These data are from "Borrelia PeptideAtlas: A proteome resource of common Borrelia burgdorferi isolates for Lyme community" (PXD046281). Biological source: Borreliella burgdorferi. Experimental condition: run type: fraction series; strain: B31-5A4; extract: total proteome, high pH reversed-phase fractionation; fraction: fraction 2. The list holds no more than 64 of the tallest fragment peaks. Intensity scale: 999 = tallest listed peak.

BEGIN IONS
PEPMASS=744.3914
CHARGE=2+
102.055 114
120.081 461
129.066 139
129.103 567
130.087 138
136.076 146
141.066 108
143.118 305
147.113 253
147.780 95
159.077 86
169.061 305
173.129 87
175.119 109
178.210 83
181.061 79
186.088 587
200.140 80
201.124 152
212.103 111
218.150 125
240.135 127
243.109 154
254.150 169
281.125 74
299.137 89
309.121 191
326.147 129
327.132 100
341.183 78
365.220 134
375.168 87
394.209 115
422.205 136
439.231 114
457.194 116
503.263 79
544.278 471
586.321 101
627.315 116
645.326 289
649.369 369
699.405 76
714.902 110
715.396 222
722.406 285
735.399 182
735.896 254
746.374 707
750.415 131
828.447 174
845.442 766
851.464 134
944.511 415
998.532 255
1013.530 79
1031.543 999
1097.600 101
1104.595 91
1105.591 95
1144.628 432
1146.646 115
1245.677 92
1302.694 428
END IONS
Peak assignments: 147.113 is y1+; 746.374 is y6+; 845.442 is y7+; 944.511 is y8+; 1031.543 is y9+; 1144.628 is y10+; 129.103 is y1-H2O+; 130.087 is y1-NH3+; 1013.530 is y9-H2O+; 201.124 is a2+; 136.076 is Imm-Y
Ranking:
  LDNLSVVYYSSVK at M+1 - 0.85
  LDN(deam)LSVVYYSSVK - 0.05
Mods: none; Chemical formula: C68H107N15O22; Theoretical neutral mass: 1485.7715 Da; Explained intensity: 34%; Precursor neutral mass: 1486.768 Da (M+1 peak); Order not fixed by the main ion series: L1-N3, Y8-V12